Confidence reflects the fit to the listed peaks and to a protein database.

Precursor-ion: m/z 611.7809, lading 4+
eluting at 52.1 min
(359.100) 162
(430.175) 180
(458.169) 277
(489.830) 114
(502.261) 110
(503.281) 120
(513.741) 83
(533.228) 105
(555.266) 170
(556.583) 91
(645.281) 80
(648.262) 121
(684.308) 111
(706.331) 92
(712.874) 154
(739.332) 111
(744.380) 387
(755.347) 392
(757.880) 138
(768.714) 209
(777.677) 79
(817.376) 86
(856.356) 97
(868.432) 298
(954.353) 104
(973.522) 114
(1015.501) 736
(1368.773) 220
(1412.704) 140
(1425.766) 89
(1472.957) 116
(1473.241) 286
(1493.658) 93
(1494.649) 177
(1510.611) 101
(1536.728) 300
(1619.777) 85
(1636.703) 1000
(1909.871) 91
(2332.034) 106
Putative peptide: unknown
Observed mass: 2443.094 Da

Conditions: Source organism: Cuniculiplasma divulgatum. Recorded for this sample: strain: S5 (JCM 30642T); material: cells; medium: modified DSMZ medium 88. Enzymatic digestion was performed using trypsin.